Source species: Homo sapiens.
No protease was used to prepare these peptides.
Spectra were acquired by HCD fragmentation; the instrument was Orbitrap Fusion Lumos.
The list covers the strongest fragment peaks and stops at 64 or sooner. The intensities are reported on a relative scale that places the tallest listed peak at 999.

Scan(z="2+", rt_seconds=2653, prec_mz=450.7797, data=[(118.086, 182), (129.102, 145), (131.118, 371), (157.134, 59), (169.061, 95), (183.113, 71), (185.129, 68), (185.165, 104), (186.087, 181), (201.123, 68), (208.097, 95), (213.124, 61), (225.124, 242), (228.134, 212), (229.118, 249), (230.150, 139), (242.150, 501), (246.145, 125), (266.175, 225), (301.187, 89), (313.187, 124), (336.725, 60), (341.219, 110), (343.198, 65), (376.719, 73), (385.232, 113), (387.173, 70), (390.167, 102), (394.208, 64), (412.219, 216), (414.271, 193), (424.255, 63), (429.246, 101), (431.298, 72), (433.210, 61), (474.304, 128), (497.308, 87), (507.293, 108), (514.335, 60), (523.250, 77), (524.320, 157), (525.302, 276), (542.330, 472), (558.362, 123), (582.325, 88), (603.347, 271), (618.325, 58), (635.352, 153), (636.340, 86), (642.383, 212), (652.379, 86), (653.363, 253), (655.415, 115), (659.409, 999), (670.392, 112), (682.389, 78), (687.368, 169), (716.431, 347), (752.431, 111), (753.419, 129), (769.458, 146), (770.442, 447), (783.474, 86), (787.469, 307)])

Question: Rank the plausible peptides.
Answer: IQTKALQV (99%)

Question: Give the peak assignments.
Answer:
* 118.086 = y1
* 157.134 = int(AL-CO)
* 185.129 = int(AL)
* 225.124 = b2-NH3
* 228.134 = y2-H2O
* 229.118 = y2-NH3
* 230.150 = int(TK)
* 242.150 = b2
* 246.145 = y2
* 301.187 = int(TKA)
* 313.187 = int(ALQ)
* 341.219 = y3-H2O
* 343.198 = b3
* 385.232 = y7-H2O++
* 414.271 = int(TKAL)
* 429.246 = int(QTKA)
* 514.335 = a5
* 524.320 = b5-H2O
* 525.302 = b5-NH3
* 542.330 = b5
* 558.362 = y5
* 642.383 = y6-NH3
* 655.415 = b6
* 659.409 = y6
* 769.458 = y7-H2O
* 770.442 = y7-NH3
* 783.474 = b7
* 787.469 = y7

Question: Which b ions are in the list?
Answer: b2, b3, b5, b6 and b7.

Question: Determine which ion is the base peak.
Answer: The peak at m/z 659.409 is y6: the last 6 residues (TKALQV), charge 1+.